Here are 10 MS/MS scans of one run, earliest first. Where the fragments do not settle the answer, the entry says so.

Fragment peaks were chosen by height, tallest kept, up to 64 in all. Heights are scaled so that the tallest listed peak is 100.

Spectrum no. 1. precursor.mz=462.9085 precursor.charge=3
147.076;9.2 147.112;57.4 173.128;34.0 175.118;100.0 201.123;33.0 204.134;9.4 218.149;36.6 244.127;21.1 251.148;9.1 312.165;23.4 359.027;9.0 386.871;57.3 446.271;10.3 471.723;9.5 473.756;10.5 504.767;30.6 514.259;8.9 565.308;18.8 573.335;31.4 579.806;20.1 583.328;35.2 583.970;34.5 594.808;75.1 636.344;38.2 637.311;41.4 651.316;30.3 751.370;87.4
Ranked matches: {"LN[+0.9840]ERHYGALQGK": 0.99}
Elemental formula: C60H95N19O19
Bond coverage: 8 of 11
Identified fragments:
mz,ion
147.112,y1
204.134,y2
573.335,y6
579.806,y10++
386.871,y10+++
637.311,y11++
514.259,b4
651.316,b5
471.723,b8++
201.123,a2

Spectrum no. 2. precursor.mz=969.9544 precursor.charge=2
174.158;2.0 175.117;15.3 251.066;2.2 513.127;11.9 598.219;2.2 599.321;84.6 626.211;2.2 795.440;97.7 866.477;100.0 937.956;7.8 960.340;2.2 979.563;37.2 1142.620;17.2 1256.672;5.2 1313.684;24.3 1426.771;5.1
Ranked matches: {"M[+31.9898]SDM[+15.9949]LGNYIAPVPAQQR": 0.85}
Elemental formula: C81H131N23O28S2
Bond coverage: 10 of 16
Identified fragments:
mz,ion
175.117,y1
599.321,y5
795.440,y7
866.477,y8
979.563,y9
1142.620,y10
1256.672,y11
1313.684,y12
1426.771,y13
251.066,b2
513.127,b4
626.211,b5
960.340,b8
598.219,a5

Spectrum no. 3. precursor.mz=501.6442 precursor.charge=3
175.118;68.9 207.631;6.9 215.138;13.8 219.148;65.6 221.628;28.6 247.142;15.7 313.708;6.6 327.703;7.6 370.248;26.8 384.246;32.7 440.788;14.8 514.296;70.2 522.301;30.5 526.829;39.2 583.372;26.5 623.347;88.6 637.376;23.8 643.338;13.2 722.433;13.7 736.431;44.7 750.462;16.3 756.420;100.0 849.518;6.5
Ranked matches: no peptide assigned

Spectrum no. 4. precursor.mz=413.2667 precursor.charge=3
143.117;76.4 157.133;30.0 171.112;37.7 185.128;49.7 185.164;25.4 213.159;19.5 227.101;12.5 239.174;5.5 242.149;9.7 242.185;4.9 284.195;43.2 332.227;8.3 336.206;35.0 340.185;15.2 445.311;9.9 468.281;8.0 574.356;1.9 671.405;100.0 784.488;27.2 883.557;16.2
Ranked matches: {"AVALVIPELKGK": 0.99}
Elemental formula: C58H104N14O15
Bond coverage: 8 of 11
Identified fragments:
mz,ion
332.227,y3
445.311,y4
574.356,y5
671.405,y6
336.206,y6++
784.488,y7
883.557,y8
171.112,b2
242.149,b3
143.117,a2
157.133,AL-CO internal
185.128,AL internal
185.164,LV-CO internal
213.159,LV internal
227.101,PE internal
242.185,LK internal
284.195,VAL internal
340.185,IPE internal
468.281,PELK internal

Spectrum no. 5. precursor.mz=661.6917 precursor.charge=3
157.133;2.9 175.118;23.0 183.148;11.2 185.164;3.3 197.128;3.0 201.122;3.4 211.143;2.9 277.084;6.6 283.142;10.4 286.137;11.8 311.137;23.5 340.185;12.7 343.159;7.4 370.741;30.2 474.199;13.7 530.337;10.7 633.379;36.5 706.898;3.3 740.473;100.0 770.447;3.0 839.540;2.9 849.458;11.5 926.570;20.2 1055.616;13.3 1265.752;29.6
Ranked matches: no reliable match

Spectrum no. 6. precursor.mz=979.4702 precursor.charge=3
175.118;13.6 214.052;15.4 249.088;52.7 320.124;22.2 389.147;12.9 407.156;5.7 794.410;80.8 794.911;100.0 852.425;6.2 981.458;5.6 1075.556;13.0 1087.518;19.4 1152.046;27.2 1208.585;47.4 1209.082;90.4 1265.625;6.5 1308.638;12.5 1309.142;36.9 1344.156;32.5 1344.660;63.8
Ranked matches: unknown

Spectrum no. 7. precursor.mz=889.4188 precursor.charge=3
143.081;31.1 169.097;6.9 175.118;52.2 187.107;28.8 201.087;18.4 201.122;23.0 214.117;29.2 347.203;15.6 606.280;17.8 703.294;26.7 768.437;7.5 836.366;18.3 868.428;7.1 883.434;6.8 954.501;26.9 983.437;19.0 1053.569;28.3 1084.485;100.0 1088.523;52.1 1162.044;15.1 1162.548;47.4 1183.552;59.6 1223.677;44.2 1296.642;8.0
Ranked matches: {"AAAEM[+15.9949]GEQLDVTHLVTFTQ[+0.9840]SGDTAR with an M+1 precursor": 0.90}
Elemental formula: C111H177N31O43S
Bond coverage: 12 of 24
Identified fragments:
mz,ion
175.118,y1
347.203,y3
606.280,y6
836.366,y8
983.437,y9
1084.485,y10
1183.552,y11
1296.642,y12
1088.523,y20++
1162.044,y21++
143.081,b2
214.117,b3
201.087,AE internal
201.122,VT internal
1162.548,y21++ isotope

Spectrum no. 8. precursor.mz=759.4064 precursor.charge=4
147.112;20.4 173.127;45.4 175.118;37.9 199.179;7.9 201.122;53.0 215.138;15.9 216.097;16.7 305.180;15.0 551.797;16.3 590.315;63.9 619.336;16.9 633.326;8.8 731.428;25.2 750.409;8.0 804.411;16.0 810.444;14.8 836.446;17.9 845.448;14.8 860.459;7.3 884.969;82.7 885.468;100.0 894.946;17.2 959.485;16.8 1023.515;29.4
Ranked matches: {"M[+15.9949]RVDLLTKEYPPFIYGGAGVHVNELAK with an M+1 precursor": 0.90}
Elemental formula: C139H217N35O39S
Bond coverage: 7 of 26
Identified fragments:
mz,ion
147.112,y1
810.444,y7
836.446,y16++
884.969,y17++
590.315,y17+++
845.448,b7
551.797,b9++
633.326,b10++
860.459,b14++
201.122,y2-NH3
215.138,LT internal
885.468,y17++ isotope

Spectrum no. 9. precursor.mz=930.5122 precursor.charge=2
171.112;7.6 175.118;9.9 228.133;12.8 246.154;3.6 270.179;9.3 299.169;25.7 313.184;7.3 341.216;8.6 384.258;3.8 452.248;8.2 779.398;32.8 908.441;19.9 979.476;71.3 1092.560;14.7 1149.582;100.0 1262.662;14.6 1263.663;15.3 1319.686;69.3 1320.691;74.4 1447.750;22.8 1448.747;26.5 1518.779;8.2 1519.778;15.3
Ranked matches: {"AAVVAAGGDAGNKVLFKDR with an M+1 precursor": 0.90}
Elemental formula: C81H135N25O25
Bond coverage: 5 of 18
Identified fragments:
mz,ion
175.118,y1
1262.662,y11
1319.686,y12
1447.750,y14
1518.779,y15
341.216,b4
270.179,AVV internal
299.169,VAAG internal
1263.663,y11 isotope
1320.691,y12 isotope
1448.747,y14 isotope
1519.778,y15 isotope

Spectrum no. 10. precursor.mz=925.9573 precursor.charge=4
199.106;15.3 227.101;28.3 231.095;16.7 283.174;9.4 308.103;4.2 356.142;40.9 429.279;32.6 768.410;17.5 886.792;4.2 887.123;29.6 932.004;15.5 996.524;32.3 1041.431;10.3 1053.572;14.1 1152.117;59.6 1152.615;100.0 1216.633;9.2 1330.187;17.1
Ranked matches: {"TEFC[+57.0215]FLDQPEEPTIEAQVEAYRGVLEAFPGKK with an M+2 precursor": 0.60}
Identified fragments:
mz,ion
429.279,y4
932.004,y17++
996.524,y18++
1152.117,y21++
768.410,y21+++
1216.633,y22++
886.792,y24+++
231.095,b2
1041.431,b8
199.106,PT internal
227.101,PE internal
283.174,PGK internal
308.103,FC[+57.0215] internal
356.142,PEE internal
887.123,y24+++ isotope
1152.615,y21++ isotope

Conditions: Digested with trypsin. Recorded on Q Exactive.